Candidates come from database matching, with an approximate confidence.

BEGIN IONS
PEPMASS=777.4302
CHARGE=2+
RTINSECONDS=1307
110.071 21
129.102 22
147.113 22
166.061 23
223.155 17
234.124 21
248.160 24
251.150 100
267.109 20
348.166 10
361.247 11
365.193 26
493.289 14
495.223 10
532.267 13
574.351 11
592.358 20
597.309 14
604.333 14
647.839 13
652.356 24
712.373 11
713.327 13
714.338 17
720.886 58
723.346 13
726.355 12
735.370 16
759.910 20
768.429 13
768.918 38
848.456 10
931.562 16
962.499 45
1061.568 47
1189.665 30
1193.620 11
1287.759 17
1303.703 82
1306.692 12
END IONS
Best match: LHNKVNLMNELTK - very high, 99%
Precursor mass error: +4.1 ppm | Matched intensity: 78% | Backbone bonds with an ion: 11 of 12 | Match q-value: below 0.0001 | Organism: Cellulophaga lytica | Precursor neutral mass: 1552.846 Da
What each peak is: b2 at 251.150; y11 at 1303.703; y12²⁺ at 720.886; y9 at 1061.568; y8 at 962.499; parent-NH3²⁺ at 768.918; y10 at 1189.665; b3 at 365.193; y2 at 248.160; y11²⁺ at 652.356; y1-H2O at 129.102; y1 at 147.113; H immonium at 110.071; b5 at 592.358; a2 at 223.155; y6 at 735.370; b4 at 493.289; y5 at 604.333; b10²⁺ at 597.309; parent-H2O²⁺ at 768.429; b11 at 1306.692; b5-H2O at 574.351; y3 at 361.247; b10 at 1193.620; y12-NH3²⁺ at 712.373; b3-NH3 at 348.166; y7 at 848.456

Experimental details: Organisms in this study: Cellulophaga lytica and Pseudosulfitobacter pseudonitzschiae. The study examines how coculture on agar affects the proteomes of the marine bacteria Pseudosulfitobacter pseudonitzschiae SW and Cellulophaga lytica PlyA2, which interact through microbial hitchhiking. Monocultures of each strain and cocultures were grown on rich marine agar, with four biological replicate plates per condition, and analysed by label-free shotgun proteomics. Sample conditions: material: cells from agar colonies; medium: RMAR agar (1.2% agar). Protease used: trypsin. Acquisition details: instrument Orbitrap Exploris 480, fragmentation HCD.